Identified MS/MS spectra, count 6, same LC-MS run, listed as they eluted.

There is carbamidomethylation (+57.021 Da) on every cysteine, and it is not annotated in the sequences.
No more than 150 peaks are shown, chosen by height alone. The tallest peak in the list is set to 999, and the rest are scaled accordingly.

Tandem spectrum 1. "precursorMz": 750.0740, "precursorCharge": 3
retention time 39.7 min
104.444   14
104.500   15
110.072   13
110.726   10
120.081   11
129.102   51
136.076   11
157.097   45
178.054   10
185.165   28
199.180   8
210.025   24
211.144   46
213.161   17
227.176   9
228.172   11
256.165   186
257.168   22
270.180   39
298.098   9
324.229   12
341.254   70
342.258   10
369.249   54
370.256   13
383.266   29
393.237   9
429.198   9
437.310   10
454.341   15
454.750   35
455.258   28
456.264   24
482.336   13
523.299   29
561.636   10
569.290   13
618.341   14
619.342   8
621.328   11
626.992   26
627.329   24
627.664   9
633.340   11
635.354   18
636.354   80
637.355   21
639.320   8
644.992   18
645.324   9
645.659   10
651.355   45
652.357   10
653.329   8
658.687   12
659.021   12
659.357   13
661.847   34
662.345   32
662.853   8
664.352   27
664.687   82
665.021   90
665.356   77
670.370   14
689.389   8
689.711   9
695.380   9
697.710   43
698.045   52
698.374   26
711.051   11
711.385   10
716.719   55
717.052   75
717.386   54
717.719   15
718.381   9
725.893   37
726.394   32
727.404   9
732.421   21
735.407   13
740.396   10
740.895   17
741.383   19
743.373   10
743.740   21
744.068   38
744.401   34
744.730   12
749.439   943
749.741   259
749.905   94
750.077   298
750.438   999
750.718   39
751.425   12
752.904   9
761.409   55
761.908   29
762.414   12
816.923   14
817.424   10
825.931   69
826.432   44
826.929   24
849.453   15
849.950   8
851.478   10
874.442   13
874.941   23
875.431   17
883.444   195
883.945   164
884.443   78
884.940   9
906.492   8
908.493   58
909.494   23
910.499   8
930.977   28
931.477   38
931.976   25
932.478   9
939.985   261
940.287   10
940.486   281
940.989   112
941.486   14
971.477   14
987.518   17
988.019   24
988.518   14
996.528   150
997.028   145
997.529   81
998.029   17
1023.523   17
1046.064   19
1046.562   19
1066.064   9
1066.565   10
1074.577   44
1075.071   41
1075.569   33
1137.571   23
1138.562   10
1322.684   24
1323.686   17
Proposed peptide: VGVILDEAKGKNDGTVQGRKY with an M+1 precursor
Est. probability: 99%
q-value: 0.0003
Fragment ions: [(750.077, "p^3 13C"), (940.486, "y17^2 13C"), (939.985, "y17^2"), (749.741, "p^3"), (883.444, "y16^2"), (256.165, "b3"), (883.945, "y16^2 13C"), (996.528, "y18^2"), (997.028, "y18^2 13C"), (940.989, "y17^2 13C2"), (665.021, "y18^3 13C"), (664.687, "y18^3"), (997.529, "y18^2 13C2"), (884.443, "y16^2 13C2"), (665.356, "y18^3 13C2"), (717.052, "y20^3 13C"), (341.254, "a4"), (825.931, "y15^2"), (908.493, "y8"), (716.719, "y20^3"), (761.409, "y14^2"), (369.249, "b4"), (717.386, "y20^3 13C2"), (698.045, "y19^3 13C"), (129.102, "a2"), (157.097, "b2"), (651.355, "y5"), (826.432, "y15^2 13C"), (1074.577, "y20^2"), (697.710, "y19^3"), (1075.071, "y20^2 13C"), (270.180, "int(GVI)"), (744.068, "p-NH3^3"), (931.477, "y17-NH3^2"), (725.893, "y13^2"), (454.750, "y8^2"), (744.401, "p-NH3^3 13C"), (661.847, "y12^2"), (1075.569, "y20^2 13C2"), (726.394, "y13^2 13C"), (662.345, "y12^2 13C"), (761.908, "y14^2 13C"), (383.266, "int(GVIL)"), (523.299, "y4"), (185.165, "int(VI-CO)"), (930.977, "y17-H2O^2"), (698.374, "y19^3 13C2"), (931.976, "y17-NH3^2 13C"), (826.929, "y15^2 13C2"), (1322.684, "y12"), (988.019, "y18-NH3^2"), (1137.571, "y10"), (874.941, "y16-NH3^2"), (909.494, "y8 13C"), (257.168, "b3 13C"), (743.740, "p-H2O^3"), (1046.064, "y19^2"), (1046.562, "y19^2 13C"), (987.518, "y18-H2O^2"), (740.895, "b15-NH3^2"), (1323.686, "y12 13C"), (213.161, "int(VI)"), (998.029, "y18^2 13C3"), (1023.523, "y9"), (454.341, "a5"), (717.719, "y20^3 13C3"), (988.518, "y18-NH3^2 13C"), (941.486, "y17^2 13C3"), (670.370, "b13^2"), (816.923, "y15-H2O^2"), (569.290, "y10^2"), (874.442, "y16-H2O^2"), (482.336, "b5"), (744.730, "p-NH3^3 13C2"), (762.414, "y14^2 13C2"), (136.076, "imm(Y)"), (228.172, "a3"), (633.340, "y11^2"), (851.478, "y7"), (740.396, "b15-H2O^2"), (817.424, "y15-H2O^2 13C"), (652.357, "y5 13C"), (342.258, "a4 13C"), (1066.565, "y20-NH3^2 13C"), (1066.064, "y20-NH3^2"), (227.176, "int(IL)"), (884.940, "y16^2 13C3"), (752.904, "y14-NH3^2"), (932.478, "y17-NH3^2 13C2"), (429.198, "int(LDEA)"), (199.180, "int(IL-CO)"), (910.499, "y8 13C2"), (653.329, "y12-NH3^2")]

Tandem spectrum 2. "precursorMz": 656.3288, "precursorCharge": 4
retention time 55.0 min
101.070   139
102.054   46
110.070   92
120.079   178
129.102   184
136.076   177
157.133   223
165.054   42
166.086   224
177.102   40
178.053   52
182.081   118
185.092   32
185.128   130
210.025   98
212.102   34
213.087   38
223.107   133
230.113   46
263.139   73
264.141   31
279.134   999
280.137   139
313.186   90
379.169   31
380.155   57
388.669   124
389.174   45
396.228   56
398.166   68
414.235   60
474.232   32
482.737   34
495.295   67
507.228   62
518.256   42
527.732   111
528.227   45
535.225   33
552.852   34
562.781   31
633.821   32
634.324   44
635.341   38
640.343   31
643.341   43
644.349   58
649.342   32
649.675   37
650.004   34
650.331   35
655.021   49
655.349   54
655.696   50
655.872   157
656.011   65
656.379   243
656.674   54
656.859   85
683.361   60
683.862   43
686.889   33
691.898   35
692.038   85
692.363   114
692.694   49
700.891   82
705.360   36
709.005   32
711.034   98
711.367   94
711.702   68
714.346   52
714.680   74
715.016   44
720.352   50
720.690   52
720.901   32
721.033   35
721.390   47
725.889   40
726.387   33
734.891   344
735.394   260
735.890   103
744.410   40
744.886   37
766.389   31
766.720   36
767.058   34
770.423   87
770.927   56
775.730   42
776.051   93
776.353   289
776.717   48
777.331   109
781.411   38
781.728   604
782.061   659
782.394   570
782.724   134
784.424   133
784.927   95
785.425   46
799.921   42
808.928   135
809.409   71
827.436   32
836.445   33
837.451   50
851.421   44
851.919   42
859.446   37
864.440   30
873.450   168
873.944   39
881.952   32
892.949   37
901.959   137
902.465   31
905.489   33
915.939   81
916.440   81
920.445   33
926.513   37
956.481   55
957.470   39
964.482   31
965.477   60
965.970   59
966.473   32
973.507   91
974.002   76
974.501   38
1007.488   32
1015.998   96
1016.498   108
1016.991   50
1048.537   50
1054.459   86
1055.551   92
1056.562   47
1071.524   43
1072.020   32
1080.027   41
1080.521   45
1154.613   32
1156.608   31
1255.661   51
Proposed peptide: ALQTVEKERGLGGEVPGSHQGPDPY with an M+1 precursor
Est. probability: 90%
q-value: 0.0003
Fragment ions: [(279.134, "y2"), (782.061, "b23^3 13C"), (781.728, "b23^3"), (782.394, "b23^3 13C2"), (734.891, "b14^2"), (735.394, "b14^2 13C"), (157.133, "a2"), (136.076, "imm(Y)"), (280.137, "y2 13C"), (101.070, "imm(Q)"), (782.724, "b23^3 13C3"), (784.424, "b15^2"), (185.128, "b2"), (182.081, "y1"), (527.732, "y10^2"), (735.890, "b14^2 13C2"), (711.034, "b21^3"), (784.927, "b15^2 13C"), (711.367, "b21^3 13C"), (110.070, "imm(H)"), (973.507, "b19^2"), (313.186, "b3"), (1054.459, "y10"), (974.002, "b19^2 13C"), (398.166, "int(QGPD)"), (711.702, "b21^3 13C2"), (495.295, "b5-H2O"), (507.228, "int(PGSHQ)"), (414.235, "b4"), (396.228, "b4-H2O"), (230.113, "int(QT)"), (102.054, "imm(E)"), (785.425, "b15^2 13C2"), (725.889, "b14-H2O^2"), (213.087, "int(PD)"), (974.501, "b19^2 13C2"), (649.675, "b19^3 13C"), (650.004, "b19^3 13C2"), (212.102, "int(QT-H2O)"), (726.387, "b14-H2O^2 13C"), (185.092, "int(PD-CO)"), (649.342, "b19^3"), (379.169, "int(PGSH)")]

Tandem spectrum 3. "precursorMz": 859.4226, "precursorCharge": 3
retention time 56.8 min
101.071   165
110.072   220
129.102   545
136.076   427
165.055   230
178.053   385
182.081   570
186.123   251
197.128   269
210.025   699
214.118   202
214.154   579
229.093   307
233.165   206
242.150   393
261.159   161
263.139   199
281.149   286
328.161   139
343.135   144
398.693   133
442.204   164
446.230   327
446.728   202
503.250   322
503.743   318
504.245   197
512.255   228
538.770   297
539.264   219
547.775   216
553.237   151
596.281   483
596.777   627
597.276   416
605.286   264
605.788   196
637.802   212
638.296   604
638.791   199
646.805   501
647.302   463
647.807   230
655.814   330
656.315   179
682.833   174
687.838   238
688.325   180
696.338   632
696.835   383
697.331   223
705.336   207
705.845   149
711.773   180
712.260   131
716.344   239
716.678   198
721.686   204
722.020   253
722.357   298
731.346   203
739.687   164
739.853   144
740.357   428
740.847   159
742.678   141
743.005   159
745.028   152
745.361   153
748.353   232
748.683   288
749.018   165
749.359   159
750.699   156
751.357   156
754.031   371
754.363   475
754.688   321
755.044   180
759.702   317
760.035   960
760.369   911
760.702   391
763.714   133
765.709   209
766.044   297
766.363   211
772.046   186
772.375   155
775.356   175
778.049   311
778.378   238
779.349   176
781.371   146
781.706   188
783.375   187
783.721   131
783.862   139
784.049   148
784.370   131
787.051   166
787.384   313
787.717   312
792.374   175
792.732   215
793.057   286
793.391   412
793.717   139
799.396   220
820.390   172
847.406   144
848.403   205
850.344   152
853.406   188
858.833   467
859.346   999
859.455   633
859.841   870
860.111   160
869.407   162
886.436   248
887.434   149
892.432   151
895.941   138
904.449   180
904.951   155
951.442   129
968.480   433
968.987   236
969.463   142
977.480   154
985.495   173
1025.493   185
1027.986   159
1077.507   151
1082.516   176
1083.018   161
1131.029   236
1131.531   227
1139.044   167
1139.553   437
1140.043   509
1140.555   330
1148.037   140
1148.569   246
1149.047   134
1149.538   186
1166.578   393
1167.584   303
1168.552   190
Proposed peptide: QIKECHLNADTVSSKLQNNNVY with an M+1 precursor
Est. probability: 90%
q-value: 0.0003
Fragment ions: [(696.338, "b12-H2O^2"), (596.777, "b10-NH3^2"), (214.154, "a2"), (182.081, "y1"), (646.805, "b11-H2O^2"), (596.281, "b10-H2O^2"), (647.302, "b11-H2O^2 13C"), (1139.553, "b20-NH3^2"), (968.480, "b17-NH3^2"), (740.357, "b13-H2O^2 13C"), (136.076, "imm(Y)"), (597.276, "b10-NH3^2 13C"), (242.150, "b2"), (1166.578, "y10"), (696.835, "b12-H2O^2 13C"), (655.814, "b11^2"), (446.230, "b7-H2O^2"), (503.250, "b8-H2O^2"), (503.743, "b8-NH3^2"), (229.093, "int(NN)"), (1167.584, "y10 13C"), (538.770, "b9-H2O^2"), (281.149, "y2"), (605.286, "b10^2"), (186.123, "int(NV-CO)"), (1148.569, "y10-H2O"), (968.987, "b17-NH3^2 13C"), (647.807, "b11-H2O^2 13C2"), (512.255, "b8^2"), (697.331, "b12-H2O^2 13C2"), (110.072, "imm(H)"), (539.264, "b9-NH3^2"), (547.775, "b9^2"), (446.728, "b7-H2O^2 13C"), (214.118, "int(NV)"), (263.139, "y2-H2O"), (504.245, "b8-NH3^2 13C"), (605.788, "b10^2 13C"), (853.406, "p-NH3^3"), (783.375, "b14-H2O^2"), (904.449, "b16-NH3^2"), (656.315, "b11^2 13C"), (779.349, "b6-NH3"), (1082.516, "b19-NH3^2"), (792.374, "b14^2"), (1139.044, "b20-H2O^2"), (101.071, "a1"), (442.204, "int(NNNV)"), (1083.018, "b19-NH3^2 13C"), (904.951, "b16-NH3^2 13C"), (892.432, "b7-NH3"), (1077.507, "b9-NH3"), (343.135, "int(NNN)"), (739.853, "b13-H2O^2"), (328.161, "int(NNV)"), (783.862, "b14-NH3^2"), (398.693, "b6^2"), (784.370, "b14-NH3^2 13C")]

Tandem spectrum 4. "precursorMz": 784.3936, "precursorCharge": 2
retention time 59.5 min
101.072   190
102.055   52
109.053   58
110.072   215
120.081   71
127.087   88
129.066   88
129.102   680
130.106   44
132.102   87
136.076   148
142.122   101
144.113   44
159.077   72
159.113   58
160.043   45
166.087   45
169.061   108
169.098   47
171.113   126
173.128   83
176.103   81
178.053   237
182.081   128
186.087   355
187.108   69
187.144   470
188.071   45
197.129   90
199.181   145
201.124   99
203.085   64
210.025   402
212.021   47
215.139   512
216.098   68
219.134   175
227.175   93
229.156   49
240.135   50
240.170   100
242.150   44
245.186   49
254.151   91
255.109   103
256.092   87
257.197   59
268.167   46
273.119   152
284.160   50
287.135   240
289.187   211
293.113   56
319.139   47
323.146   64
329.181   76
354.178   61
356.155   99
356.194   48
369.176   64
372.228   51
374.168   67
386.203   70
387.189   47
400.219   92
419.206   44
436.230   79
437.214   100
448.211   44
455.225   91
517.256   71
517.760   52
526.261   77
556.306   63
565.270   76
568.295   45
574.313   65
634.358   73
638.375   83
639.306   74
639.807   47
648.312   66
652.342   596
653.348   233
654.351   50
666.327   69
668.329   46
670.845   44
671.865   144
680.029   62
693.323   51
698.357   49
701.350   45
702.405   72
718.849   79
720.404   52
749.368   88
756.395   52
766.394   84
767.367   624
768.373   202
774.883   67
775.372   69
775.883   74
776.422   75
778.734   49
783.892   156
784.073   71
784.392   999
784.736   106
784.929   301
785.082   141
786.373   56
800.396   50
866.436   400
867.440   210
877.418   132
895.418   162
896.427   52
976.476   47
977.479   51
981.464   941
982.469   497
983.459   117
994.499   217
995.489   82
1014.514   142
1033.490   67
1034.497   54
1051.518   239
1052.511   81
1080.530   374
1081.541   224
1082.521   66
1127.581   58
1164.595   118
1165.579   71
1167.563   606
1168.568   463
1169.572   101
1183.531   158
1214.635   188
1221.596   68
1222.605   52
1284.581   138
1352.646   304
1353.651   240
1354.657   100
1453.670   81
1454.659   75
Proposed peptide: ITGQSVDVDGGRSLY with an M+1 precursor
Est. probability: 99%
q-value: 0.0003
Fragment ions: [(784.392, "p^2 13C"), (981.464, "y9"), (767.367, "y7"), (1167.563, "y11"), (652.342, "y6"), (215.139, "b2"), (982.469, "y9 13C"), (187.144, "a2"), (1168.568, "y11 13C"), (866.436, "y8"), (1080.530, "y10"), (1352.646, "y13"), (1353.651, "y13 13C"), (287.135, "int(TGQ)"), (653.348, "y6 13C"), (1081.541, "y10 13C"), (867.440, "y8 13C"), (768.373, "y7 13C"), (101.072, "imm(Q)"), (783.892, "p^2"), (273.119, "int(GQS)"), (136.076, "imm(Y)"), (182.081, "y1"), (255.109, "int(GQS-H2O)"), (1169.572, "y11 13C2"), (1354.657, "y13 13C2"), (400.219, "b4"), (254.151, "b3-H2O"), (197.129, "b2-H2O"), (639.306, "y12-H2O^2"), (775.372, "p-NH3^2"), (374.168, "int(TGQS)"), (774.883, "p-H2O^2"), (648.312, "y12^2"), (654.351, "y6 13C2"), (639.807, "y12-H2O^2 13C"), (701.350, "b7")]

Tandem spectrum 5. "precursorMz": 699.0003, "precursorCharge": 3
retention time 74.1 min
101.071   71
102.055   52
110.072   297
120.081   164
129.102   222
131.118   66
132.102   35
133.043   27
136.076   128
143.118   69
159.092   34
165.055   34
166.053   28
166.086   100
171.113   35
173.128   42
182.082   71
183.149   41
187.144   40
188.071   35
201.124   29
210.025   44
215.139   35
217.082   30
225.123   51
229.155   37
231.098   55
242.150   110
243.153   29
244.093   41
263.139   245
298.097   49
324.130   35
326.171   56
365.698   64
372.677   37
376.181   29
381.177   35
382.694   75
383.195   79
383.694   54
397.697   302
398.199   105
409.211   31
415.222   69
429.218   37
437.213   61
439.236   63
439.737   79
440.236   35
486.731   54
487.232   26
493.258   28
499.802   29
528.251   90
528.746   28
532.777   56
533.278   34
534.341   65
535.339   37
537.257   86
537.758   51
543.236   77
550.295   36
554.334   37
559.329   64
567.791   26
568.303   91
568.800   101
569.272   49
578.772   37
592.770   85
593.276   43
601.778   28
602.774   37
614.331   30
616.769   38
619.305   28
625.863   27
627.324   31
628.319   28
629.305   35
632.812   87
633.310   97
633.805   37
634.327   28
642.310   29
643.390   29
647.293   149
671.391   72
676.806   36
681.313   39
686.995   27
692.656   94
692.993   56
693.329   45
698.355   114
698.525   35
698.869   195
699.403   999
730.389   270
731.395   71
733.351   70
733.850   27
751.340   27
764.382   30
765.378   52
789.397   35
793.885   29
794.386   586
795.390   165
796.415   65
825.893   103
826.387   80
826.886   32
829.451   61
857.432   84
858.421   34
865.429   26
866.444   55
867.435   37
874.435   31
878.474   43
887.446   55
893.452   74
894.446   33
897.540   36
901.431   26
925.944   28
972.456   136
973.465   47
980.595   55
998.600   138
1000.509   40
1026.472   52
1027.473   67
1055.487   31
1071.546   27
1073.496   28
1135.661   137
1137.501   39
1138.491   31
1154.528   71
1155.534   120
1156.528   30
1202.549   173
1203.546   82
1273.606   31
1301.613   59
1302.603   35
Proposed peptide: ACTRGTPLDTEVPM[+15.9949]ERVF
Est. probability: 99%
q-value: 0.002
Fragment ions: [(794.386, "y6"), (397.697, "y6^2"), (730.389, "y6-CH4SO"), (1202.549, "b11"), (795.390, "y6 13C"), (120.081, "imm(F)"), (647.293, "b6"), (972.456, "b9"), (398.199, "y6^2 13C"), (166.086, "y1"), (528.251, "b10-H2O^2"), (537.257, "b10^2"), (592.770, "b11-H2O^2"), (857.432, "b8"), (1203.546, "b11 13C"), (893.452, "y7"), (731.395, "y6-CH4SO 13C"), (365.698, "y6-CH4SO^2"), (829.451, "y7-CH4SO"), (1301.613, "b12"), (326.171, "int(PLD)"), (486.731, "b9^2"), (102.055, "imm(E)"), (537.758, "b10^2 13C"), (973.465, "b9 13C"), (593.276, "b11-H2O^2 13C"), (372.677, "b7^2"), (429.218, "b8^2"), (550.295, "y4"), (629.305, "int(PM[+15.9949]ERV)"), (1055.487, "b10-H2O"), (642.310, "b12-H2O^2"), (601.778, "b11^2"), (528.746, "b10-NH3^2"), (1073.496, "b10"), (133.043, "imm(C(cam))"), (487.232, "b9^2 13C")]

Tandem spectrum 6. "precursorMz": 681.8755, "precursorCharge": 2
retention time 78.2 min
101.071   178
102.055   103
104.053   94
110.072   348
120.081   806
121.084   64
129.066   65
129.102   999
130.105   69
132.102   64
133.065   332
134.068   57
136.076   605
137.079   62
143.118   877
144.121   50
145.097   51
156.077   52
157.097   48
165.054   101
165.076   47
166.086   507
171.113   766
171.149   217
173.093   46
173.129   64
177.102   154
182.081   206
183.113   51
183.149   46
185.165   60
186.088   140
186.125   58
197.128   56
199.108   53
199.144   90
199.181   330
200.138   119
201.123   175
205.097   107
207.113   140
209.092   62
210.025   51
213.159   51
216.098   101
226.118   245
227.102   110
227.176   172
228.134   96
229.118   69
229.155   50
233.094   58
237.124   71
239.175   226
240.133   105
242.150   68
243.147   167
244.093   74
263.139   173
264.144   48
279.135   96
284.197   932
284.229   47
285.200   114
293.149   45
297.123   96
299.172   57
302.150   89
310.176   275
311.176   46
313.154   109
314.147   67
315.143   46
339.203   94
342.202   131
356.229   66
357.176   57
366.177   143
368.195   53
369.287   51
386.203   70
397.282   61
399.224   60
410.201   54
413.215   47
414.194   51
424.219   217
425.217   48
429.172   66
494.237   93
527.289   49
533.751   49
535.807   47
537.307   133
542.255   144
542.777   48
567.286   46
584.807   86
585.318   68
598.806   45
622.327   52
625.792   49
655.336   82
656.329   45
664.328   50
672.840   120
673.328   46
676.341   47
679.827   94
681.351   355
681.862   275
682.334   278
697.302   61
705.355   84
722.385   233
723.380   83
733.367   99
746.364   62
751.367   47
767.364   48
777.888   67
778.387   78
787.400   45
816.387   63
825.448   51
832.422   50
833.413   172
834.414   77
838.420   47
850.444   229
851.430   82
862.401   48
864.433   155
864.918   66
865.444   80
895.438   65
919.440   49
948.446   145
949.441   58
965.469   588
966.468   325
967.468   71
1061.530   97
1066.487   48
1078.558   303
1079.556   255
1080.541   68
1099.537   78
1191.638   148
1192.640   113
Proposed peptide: GILLDQGQLNKY with an M+1 precursor
Est. probability: 99%
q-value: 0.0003
Fragment ions: [(284.197, "b3"), (143.118, "a2"), (171.113, "b2"), (136.076, "imm(Y)"), (965.469, "y8"), (966.468, "y8 13C"), (1078.558, "y9"), (310.176, "y2"), (1079.556, "y9 13C"), (722.385, "y6"), (850.444, "y7"), (424.219, "y3"), (182.081, "y1"), (101.071, "imm(Q)"), (833.413, "y7-NH3"), (1191.638, "y10"), (948.446, "y8-NH3"), (537.307, "y4"), (342.202, "int(LLD)"), (285.200, "b3 13C"), (1192.640, "y10 13C"), (1061.530, "y9-NH3"), (705.355, "y6-NH3"), (834.414, "y7-NH3 13C"), (967.468, "y8 13C2"), (314.147, "int(QGQ)"), (356.229, "int(LNK)"), (429.172, "int(DQGQ)"), (137.079, "imm(Y) 13C"), (397.282, "b4"), (357.176, "int(LDQ)"), (299.172, "int(GQL)"), (369.287, "a4"), (825.448, "b8"), (144.121, "a2 13C"), (413.215, "int(GQLN)"), (311.176, "y2 13C"), (293.149, "y2-NH3")]

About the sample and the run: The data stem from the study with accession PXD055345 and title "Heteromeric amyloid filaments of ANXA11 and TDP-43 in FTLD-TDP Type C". Sample: Homo sapiens. The sample: material: prefrontal cortex, sarkosyl-insoluble filament extract; clinical group: FTLD-TDP type C; extract: sarkosyl-insoluble, chymotrypsin digest; fraction: 3. The proteins had been digested by chymotrypsin. Setup: Q Exactive Plus, HCD.